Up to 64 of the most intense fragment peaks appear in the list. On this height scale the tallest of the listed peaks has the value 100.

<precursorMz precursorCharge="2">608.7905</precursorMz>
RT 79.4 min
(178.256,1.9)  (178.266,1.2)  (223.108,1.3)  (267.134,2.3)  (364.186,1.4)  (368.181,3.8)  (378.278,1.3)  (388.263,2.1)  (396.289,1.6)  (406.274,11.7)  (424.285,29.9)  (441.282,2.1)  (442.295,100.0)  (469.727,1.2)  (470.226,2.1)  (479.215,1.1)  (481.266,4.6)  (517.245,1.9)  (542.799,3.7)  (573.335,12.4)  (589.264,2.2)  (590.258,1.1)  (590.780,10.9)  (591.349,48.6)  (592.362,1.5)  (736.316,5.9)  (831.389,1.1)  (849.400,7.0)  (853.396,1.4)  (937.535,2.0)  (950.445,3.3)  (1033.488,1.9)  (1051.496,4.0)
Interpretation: SYLDQELTTF (fairly high)
Modifications: none; Source protein: Afadin- and alpha-actinin-binding protein (SSX2IP, Q9Y2D8); Position in protein: 67-76; Protein's organism: Homo sapiens; Order taken from the database: S1-L3, Q5-E6
Labelled peaks:
267.13 y2
368.18 y3
481.27 y4
853.40 y7
364.19 b3
479.22 b4
736.32 b6
849.40 b7
950.45 b8
1051.50 b9
589.26 b5-H2O
831.39 b7-H2O
1033.49 b9-H2O
223.11 a2

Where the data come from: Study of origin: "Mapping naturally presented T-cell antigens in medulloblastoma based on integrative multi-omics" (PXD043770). The biological source of the sample is Homo sapiens. The sample: material: brain tumor tissue; clinical group: medulloblastoma; extract: HLA class I immunoprecipitation (W6/32). The spectra come from peptides that were not subjected to protease digestion. Instrument and fragmentation method: Orbitrap Fusion Lumos, CID.